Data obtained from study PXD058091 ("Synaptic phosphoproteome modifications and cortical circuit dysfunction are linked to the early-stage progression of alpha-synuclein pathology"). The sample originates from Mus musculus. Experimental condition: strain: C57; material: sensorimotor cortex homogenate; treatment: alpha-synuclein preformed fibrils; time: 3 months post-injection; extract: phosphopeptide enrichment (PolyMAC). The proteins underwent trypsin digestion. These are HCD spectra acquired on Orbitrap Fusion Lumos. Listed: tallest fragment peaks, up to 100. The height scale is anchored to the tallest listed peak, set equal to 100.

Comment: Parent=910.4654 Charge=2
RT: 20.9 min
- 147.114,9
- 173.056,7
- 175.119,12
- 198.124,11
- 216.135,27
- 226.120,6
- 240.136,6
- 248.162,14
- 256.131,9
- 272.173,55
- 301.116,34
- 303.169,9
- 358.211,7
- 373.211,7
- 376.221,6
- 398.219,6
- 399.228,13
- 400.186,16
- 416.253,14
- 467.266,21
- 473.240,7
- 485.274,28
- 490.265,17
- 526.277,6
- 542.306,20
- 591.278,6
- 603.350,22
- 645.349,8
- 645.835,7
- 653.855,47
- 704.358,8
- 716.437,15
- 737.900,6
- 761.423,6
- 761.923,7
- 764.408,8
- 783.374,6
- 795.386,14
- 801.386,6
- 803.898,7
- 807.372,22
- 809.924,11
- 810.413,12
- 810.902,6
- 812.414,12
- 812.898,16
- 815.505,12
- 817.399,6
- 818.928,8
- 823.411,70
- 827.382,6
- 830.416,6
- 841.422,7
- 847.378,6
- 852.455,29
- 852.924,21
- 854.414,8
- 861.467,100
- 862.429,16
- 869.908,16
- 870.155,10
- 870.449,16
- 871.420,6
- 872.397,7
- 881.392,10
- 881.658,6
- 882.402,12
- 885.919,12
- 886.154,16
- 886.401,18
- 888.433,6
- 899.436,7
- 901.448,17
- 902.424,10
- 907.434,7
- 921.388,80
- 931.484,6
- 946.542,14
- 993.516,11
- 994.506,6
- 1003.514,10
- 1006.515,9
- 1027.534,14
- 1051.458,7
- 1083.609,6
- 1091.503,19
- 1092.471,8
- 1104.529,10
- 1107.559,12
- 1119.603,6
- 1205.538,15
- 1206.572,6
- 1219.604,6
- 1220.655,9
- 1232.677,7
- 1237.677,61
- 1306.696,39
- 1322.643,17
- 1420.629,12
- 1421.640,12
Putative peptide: ISSKS[+79.9663]PGHMVILNQTK
Confidence: very high, 99%
Close rivals: none close
Elemental formula: C75H131N22O26PS; Monoisotopic mass: 1818.9063 Da; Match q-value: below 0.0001; Species: Mus musculus; Measured neutral mass: 1818.916 Da
Annotation: y1 at 147.114; y2 at 248.162; SSK internal at 303.169; y3-H2O at 358.211; y3 at 376.221; b4-NH3 at 399.228; b4 at 416.253; y4-NH3 at 473.240; b5-H3PO4 at 485.274; y4 at 490.265; y9++ at 542.306; y5 at 603.350; y12-H3PO4++ at 653.855; y6 at 716.437; b14-H3PO4++ at 737.900; y14-H3PO4++ at 761.423; y14-H3PO4++ iso1 at 761.923; y14++ at 810.413; y7 at 815.505; precursor-H3PO4++ at 861.467; y8 at 946.542; b10-H3PO4 at 1006.515; y9 at 1083.609; b11-H3PO4 at 1119.603; y11-NH3 at 1220.655; b12-H3PO4 at 1232.677; y11 at 1237.677; y12-H3PO4 at 1306.696